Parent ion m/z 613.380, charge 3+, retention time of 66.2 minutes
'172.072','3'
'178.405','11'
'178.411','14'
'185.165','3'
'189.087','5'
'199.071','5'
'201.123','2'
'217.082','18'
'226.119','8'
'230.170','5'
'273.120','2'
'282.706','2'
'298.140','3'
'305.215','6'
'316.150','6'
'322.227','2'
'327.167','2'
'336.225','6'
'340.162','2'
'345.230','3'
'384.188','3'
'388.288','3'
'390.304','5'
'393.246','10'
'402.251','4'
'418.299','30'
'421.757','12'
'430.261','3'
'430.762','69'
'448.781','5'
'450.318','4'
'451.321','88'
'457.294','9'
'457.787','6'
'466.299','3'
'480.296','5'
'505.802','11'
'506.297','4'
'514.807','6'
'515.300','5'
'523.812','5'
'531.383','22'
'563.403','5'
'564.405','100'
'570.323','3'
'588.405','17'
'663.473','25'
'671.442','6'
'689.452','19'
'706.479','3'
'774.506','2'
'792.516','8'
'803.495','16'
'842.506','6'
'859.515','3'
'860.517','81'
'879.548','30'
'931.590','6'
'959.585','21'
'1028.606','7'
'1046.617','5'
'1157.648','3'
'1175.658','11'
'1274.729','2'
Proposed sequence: [+304.2071]-ILGTNGVSEVIK[+304.2071] 0.99
Mods: a TMTpro tag on the N-terminus and a TMTpro tag on K12
Chemical formula: C70[13C]14H146N16[15N]4O24
Calculated monoisotopic mass: 1837.1170 Da
Matched intensity: 70%
Cleavages seen: 11 of 11
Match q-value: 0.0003
Protein match: Ubiquitin-conjugating enzyme E2 variant 3 (UEVLD, Q8IX04)
Residues: 432-443
Residues whose order the peaks leave open: none
Fragment assignments: 451.32 = y1; 564.41 = y2; 282.71 = y2++; 663.47 = y3; 792.52 = y4; 879.55 = y5; 418.30 = b1; 531.38 = b2; 588.41 = b3; 689.45 = b4; 803.50 = b5; 860.52 = b6; 959.59 = b7; 1046.62 = b8; 1175.66 = b9; 1274.73 = b10; 774.51 = y4-H2O; 671.44 = b4-H2O; 842.51 = b6-H2O; 1028.61 = b8-H2O; 1157.65 = b9-H2O; 390.30 = a1; 931.59 = a7; 172.07 = internal NG; 189.09 = internal SE-CO; 199.07 = internal SE-H2O; 217.08 = internal SE; 273.12 = internal GTN; 298.14 = internal VSE-H2O; 316.15 = internal VSE; 305.22 = cleaved tag

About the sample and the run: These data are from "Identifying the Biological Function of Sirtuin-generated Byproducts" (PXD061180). organism=Homo sapiens. The proteins had been digested by trypsin. Acquired on Orbitrap Fusion Lumos with HCD.